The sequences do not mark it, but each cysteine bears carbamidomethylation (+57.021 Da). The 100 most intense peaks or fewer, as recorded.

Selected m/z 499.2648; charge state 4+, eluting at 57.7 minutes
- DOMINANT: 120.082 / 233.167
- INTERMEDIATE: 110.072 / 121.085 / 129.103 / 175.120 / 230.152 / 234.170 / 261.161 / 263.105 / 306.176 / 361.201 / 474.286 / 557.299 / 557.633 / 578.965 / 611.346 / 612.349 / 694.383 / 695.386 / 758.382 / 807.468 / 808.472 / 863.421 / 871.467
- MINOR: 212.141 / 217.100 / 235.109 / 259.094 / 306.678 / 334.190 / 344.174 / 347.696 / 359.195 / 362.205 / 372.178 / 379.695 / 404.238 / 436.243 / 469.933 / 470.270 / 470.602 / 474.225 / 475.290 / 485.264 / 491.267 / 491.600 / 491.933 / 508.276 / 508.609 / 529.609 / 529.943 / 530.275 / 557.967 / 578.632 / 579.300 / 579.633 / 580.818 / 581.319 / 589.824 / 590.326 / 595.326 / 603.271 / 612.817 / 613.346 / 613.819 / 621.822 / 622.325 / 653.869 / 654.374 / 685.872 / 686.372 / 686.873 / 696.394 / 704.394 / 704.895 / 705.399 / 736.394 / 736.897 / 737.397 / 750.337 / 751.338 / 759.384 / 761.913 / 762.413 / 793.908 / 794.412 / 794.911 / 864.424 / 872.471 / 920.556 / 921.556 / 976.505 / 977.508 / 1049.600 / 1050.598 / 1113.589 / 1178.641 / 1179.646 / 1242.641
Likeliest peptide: FLFDTKEEILM(+15.99)HLWR
Confidence: secure, 99%
Close rivals: none
Mods: oxidation on M11; Calculated mass: 1993.0132 Da; Source protein: Beta-Ala-His dipeptidase (CNDP1, Q96KN2); Location: 329-343; Organism: Homo sapiens; Measured neutral mass: 1993.030 Da
Annotated peaks: 110.072 = imm(H) | 120.082 = imm(F) | 121.085 = imm(F) iso1 | 175.120 = y1 | 212.141 = internal-TK-H2O | 230.152 = internal-TK | 233.167 = a2 | 234.170 = a2 iso1 | 235.109 = internal-FD-CO | 259.094 = internal-EE | 261.161 = b2 | 263.105 = internal-FD | 306.176 = y4^2 | 306.678 = y4^2 iso1 | 344.174 = y2-NH3 | 347.696 = y5-CH4SO^2 | 359.195 = internal-TKE | 361.201 = y2 | 362.205 = y2 iso1 | 372.178 = internal-EEI | 379.695 = y5^2 | 474.225 = internal-DTKE | 474.286 = y3 | 475.290 = y3 iso1 | 485.264 = internal-EEIL | 491.267 = y11^3 | 491.600 = y11^3 iso1 | 491.933 = y11^3 iso2 | 529.609 = y12^3 | 529.943 = y12^3 iso1 | 530.275 = y12^3 iso2 | 557.299 = y8^2 | 578.632 = y13^3 | 578.965 = y13^3 iso1 | 579.300 = y13^3 iso2 | 579.633 = y13^3 iso3 | 589.824 = y9-CH4SO^2 | 590.326 = y9-CH4SO^2 iso1 | 611.346 = y4 | 612.349 = y4 iso1 | 612.817 = y9-H2O^2 | 621.822 = y9^2 | 622.325 = y9^2 iso1 | 653.869 = y10-CH4SO^2 | 654.374 = y10-CH4SO^2 iso1 | 685.872 = y10^2 | 686.372 = y10^2 iso1 | 686.873 = y10^2 iso2 | 694.383 = y5-CH4SO | 695.386 = y5-CH4SO iso1 | 696.394 = y5-CH4SO iso2 | 704.394 = y11-CH4SO^2 | 704.895 = y11-CH4SO^2 iso1 | 705.399 = y11-CH4SO^2 iso2 | 736.394 = y11^2 | 736.897 = y11^2 iso1 | 737.397 = y11^2 iso2 | 758.382 = y5 | 759.384 = y5 iso1 | 761.913 = y12-CH4SO^2 | 762.413 = y12-CH4SO^2 iso1 | 793.908 = y12^2 | 794.412 = y12^2 iso1 | 794.911 = y12^2 iso2 | 807.468 = y6-CH4SO | 808.472 = y6-CH4SO iso1 | 871.467 = y6 | 872.471 = y6 iso1 | 920.556 = y7-CH4SO | 921.556 = y7-CH4SO iso1 | 1049.600 = y8-CH4SO | 1050.598 = y8-CH4SO iso1 | 1113.589 = y8 | 1178.641 = y9-CH4SO | 1179.646 = y9-CH4SO iso1 | 1242.641 = y9

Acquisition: Sampled organism(s): Homo sapiens. For digestion, trypsin was used. Fragmentation was done with HCD.